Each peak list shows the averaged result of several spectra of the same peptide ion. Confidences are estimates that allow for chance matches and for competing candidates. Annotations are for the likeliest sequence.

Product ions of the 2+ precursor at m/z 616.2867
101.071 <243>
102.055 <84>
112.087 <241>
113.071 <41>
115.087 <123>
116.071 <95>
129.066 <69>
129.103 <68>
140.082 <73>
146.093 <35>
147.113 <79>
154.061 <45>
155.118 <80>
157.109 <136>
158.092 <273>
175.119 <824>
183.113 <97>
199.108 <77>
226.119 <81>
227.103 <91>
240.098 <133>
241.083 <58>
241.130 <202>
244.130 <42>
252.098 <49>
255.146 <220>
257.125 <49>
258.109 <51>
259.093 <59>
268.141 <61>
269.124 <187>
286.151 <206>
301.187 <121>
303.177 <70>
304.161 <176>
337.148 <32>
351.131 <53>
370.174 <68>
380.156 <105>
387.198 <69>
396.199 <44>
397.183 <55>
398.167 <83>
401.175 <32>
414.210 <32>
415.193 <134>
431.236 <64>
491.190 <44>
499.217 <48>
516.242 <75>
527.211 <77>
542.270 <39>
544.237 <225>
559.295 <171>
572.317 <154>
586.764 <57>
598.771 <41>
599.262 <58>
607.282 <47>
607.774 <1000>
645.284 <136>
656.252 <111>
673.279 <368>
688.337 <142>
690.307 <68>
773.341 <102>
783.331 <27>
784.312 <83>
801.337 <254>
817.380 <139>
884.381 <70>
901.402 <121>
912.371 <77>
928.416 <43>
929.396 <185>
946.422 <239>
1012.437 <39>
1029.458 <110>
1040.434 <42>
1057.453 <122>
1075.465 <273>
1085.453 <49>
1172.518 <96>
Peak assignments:
  175.12 y1 +R
  303.18 y2 +Q
  431.24 y3 +Q
  559.30 y4 +Q
  688.34 y5 +E
  817.38 y6 +E
  946.42 y7 +E
  1075.47 y8 +E
  286.15 b2 +RE
  415.19 b3 +E
  544.24 b4 +E
  673.28 b5 +E
  801.34 b6 +Q
  401.18 b6^2+
  929.40 b7 +Q
  1057.45 b8 +Q
  157.11 y1-18
  158.09 y1-17
  414.21 y3-17
  542.27 y4-17
  928.42 y7-18
  268.14 b2-18
  269.12 b2-17
  397.18 b3-18
  398.17 b3-17
  527.21 b4-17
  656.25 b5-17
  783.33 b6-18
  784.31 b6-17
  912.37 b7-17
  1040.43 b8-17
  387.20 a3
  516.24 a4
  645.28 a5
  773.34 a6
  901.40 a7
  1029.46 a8
  607.28 precursor-18^2+
  607.77 precursor-17^2+
  240.10 internal EQ-18
  241.08 internal EE-18
  257.13 internal QQ
  258.11 internal EQ
  259.09 internal EE
  101.07 immonium Q
  102.06 immonium E
  112.09 immonium R-17
Matches: {"REEEEQQQR": 0.99}
Modified residues: none
Molecular formula: C47H78N18O21
Theoretical neutral mass: 1230.5589 Da
Explained intensity: 72%
From protein: DNA-binding protein StpA (stpA, P0ACG1)
Position in protein: 41-49
Organism: Escherichia coli

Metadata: Sample species: Escherichia coli. The fragments were produced by HCD.